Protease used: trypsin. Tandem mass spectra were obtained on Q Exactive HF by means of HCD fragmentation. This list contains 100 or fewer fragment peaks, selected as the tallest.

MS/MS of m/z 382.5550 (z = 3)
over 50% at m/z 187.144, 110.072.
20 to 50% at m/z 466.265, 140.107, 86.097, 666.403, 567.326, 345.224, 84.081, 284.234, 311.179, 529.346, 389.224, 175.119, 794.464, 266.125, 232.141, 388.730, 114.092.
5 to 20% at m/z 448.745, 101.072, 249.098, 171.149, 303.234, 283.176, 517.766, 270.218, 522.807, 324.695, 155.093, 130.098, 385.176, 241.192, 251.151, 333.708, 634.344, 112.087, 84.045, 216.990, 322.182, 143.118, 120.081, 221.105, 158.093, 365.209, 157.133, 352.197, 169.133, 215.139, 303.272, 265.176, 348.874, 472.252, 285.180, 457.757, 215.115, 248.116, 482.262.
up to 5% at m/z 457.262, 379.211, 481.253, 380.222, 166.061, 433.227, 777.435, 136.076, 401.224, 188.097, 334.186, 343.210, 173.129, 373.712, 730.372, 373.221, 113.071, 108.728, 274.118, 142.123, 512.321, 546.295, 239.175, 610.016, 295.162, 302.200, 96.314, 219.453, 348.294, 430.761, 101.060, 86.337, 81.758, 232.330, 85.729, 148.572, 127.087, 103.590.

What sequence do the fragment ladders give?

For the precursor at m/z 382.5550 in charge state 3+, the neutral mass is 1144.643 Da.

The y series goes from the C-terminus, and its starting value is water plus a proton (19.018):
y1 175.119: +156.101 = R
y2 232.141: +57.022 = G
y3 345.224: +113.083 = L/I
y ion 529.346: +184.122 = a mass that would fit A + L/I
y ion 666.403: +137.057 = H
y ion 794.464: +128.061 = Q
From the end of the y ladder to the whole peptide (MH+): 351.19 = unidentified residues

With a proton (1.007) as the starting point, the b ladder from the N-terminus reads:
b2 215.139: +214.132 = a mass that would fit L/I + T
b3 352.197: +137.058 = H

That gives (214.132 Da)HQH(184.122 Da)LGR; these steps do not settle the rest. Each L may be isoleucine.

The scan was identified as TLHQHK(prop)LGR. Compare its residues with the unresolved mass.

214.132 = TL (calculated 214.132)
184.122 = K(prop) (calculated 184.121)
The peptide's calculated mass is 1144.647 Da.

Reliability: fairly high, 90%
Peak assignments:
- 175.12: y1
- 232.14: y2
- 345.22: y3
- 529.35: y4
- 265.18: y4^2
- 666.40: y5
- 333.71: y5^2
- 794.46: y6
- 466.27: y7^2
- 311.18: y7^3
- 522.81: y8^2
- 348.87: y8^3
- 215.14: b2
- 352.20: b3
- 401.22: b6^2
- 158.09: y1-NH3
- 215.12: y2-NH3
- 512.32: y4-NH3
- 777.44: y6-NH3
- 389.22: y6-NH3^2
- 334.19: b3-H2O
- 187.14: a2
- 251.15: int(LH)
- 266.13: int(HQ)
- 379.21: int(LHQ)
- 84.05: imm Q-NH3
- 86.10: imm L/I
- 101.07: imm Q
- 110.07: imm H
- 112.09: imm R-NH3